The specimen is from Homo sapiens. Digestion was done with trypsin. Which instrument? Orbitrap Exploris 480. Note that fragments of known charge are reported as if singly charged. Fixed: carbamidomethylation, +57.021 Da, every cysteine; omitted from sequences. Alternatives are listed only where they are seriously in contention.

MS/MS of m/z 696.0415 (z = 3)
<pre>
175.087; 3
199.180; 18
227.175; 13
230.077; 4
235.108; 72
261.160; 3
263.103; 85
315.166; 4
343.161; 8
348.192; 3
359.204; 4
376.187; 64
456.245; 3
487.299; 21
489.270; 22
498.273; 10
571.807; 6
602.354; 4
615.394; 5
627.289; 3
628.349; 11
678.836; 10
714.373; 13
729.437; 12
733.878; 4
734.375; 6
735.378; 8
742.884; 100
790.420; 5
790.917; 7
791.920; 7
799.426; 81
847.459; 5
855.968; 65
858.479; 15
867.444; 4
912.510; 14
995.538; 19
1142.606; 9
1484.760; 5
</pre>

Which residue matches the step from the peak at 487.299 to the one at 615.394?
Gap: 128.095 | Match: lysine (K) | Residue mass: 128.095

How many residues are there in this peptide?
18 residues in total.

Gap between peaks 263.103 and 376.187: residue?
Gap 113.084: leucine or isoleucine (L/I), residue mass 113.084.

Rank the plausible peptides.
DFILLGGDLFHENKPSRK (prob. 99%)

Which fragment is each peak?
{"199.180": "int IL-CO", "227.175": "int IL", "230.077": "int GGD", "235.108": "a2", "261.160": "int FI", "263.103": "b2", "343.161": "int LGGD", "348.192": "a3", "376.187": "b3", "487.299": "y4", "489.270": "b4", "498.273": "y8²⁺", "571.807": "y9²⁺", "602.354": "b5", "615.394": "y5", "628.349": "y10²⁺", "714.373": "y12²⁺", "729.437": "y6", "733.878": "y13-H2O²⁺", "734.375": "y13-NH3²⁺", "742.884": "y13²⁺", "790.420": "y14-H2O²⁺", "790.917": "y14-NH3²⁺", "799.426": "y14²⁺", "847.459": "y15-NH3²⁺", "855.968": "y15²⁺", "858.479": "y7", "912.510": "y16²⁺", "995.538": "y8", "1142.606": "y9", "1484.760": "y13"}

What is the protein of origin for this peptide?
Double-strand break repair protein MRE11 (MRE11, P49959), residues 53 to 70.

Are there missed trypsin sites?
Count: 1. Location: after R17.

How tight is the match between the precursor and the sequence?
Calculated m/z 696.0409 implies an error of +0.9 ppm.

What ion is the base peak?
Ion: y13²⁺. m/z: 742.884. Corresponds to the last 13 residues (GGDLFHENKPSRK), charge 2+.